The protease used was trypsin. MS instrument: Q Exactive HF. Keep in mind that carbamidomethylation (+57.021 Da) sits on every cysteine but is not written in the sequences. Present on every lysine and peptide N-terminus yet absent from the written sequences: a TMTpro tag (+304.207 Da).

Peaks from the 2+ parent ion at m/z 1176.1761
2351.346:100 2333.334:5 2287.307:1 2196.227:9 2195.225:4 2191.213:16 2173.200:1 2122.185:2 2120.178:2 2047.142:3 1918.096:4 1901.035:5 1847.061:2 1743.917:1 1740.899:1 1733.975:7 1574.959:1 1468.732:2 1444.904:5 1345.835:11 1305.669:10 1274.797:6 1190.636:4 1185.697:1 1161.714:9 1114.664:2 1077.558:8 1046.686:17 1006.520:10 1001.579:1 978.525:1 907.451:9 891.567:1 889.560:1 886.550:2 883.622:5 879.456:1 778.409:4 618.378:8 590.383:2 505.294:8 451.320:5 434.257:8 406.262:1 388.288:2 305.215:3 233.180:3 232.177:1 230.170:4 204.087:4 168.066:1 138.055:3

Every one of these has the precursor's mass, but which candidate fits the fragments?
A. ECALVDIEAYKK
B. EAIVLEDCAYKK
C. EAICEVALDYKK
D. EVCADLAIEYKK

Select C (EAICEVALDYKK). Matching b and y ions: 9 for A, 12 for B, 21 for C and 8 for D.

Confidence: secure, 99%
Ions assigned: 305.215: whole tag, 406.262: a1, 434.257: b1, 451.320: y1, 505.294: b2, 590.383: a3, 618.378: b3, 778.409: b4, 879.456: a5, 883.622: y2, 907.451: b5, 978.525: a6, 1006.520: b6, 1046.686: y3, 1077.558: b7, 1161.714: y4, 1190.636: b8, 1274.797: y5, 1305.669: b9, 1345.835: y6, 1444.904: y7, 1468.732: b10, 1733.975: y9, 1847.061: y10, 1901.035: b11, 1918.096: y11, 2351.346: precursor